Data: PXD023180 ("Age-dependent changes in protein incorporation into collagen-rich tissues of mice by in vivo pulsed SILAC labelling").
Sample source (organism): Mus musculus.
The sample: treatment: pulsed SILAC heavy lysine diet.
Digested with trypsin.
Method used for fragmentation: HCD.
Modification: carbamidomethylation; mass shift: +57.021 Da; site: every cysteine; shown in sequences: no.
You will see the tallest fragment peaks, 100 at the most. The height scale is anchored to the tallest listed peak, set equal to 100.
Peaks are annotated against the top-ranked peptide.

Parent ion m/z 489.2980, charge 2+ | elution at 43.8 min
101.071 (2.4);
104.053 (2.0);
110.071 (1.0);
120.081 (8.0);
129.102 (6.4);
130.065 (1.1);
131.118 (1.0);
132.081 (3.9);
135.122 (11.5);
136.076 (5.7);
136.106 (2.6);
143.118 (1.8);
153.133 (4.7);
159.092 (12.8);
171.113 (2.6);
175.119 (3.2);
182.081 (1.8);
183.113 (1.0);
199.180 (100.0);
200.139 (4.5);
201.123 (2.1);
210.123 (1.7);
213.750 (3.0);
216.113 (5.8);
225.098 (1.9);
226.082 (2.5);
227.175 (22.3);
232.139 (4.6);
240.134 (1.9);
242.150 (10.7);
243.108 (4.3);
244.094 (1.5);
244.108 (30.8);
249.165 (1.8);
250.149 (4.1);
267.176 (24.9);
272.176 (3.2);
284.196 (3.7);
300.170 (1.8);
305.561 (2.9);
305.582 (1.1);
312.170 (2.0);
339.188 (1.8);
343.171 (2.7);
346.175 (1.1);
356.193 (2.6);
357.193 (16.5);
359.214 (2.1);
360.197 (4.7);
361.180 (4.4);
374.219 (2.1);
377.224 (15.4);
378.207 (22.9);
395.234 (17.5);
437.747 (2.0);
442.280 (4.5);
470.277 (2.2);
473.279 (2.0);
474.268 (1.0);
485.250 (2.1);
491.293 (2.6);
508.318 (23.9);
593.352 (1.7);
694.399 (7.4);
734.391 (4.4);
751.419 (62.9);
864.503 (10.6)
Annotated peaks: y1 +K(+6) 153.13 | y2 +N 267.18 | y3 +Q 395.23 | y4 +I 508.32 | y5 +W 694.40 | y6 +G 751.42 | y7 +L 864.50 | b2 +LL 227.18 | b3 +G 284.20 | b4 +W 470.28 | y1-H2O 135.12 | y1-NH3 136.11 | y2-H2O 249.17 | y2-NH3 250.15 | y3-H2O 377.22 | y3-NH3 378.21 | y4-NH3 491.29 | y5-NH3²⁺ 339.19 | y6-NH3 734.39 | a2 199.18 | a4 442.28 | int(LG-CO) 143.12 | int(LG) 171.11 | int(GW-CO) 216.11 | int(IQ) 242.15 | int(QN) 243.11 | int(GW) 244.11 | int(WI-CO) 272.18 | int(WI) 300.17 | int(IQN) 356.19 | int(LGW) 357.19 | int(GWIQ) 485.25 | immonium Q 101.07 | immonium W 159.09
Likeliest peptide: LLGWIQNK(+6), almost certain
Modifications: a heavy SILAC label on K8; Precursor mass error: +1.3 ppm; Cleavages seen: 7 of 7; Residues the ladder does not order: none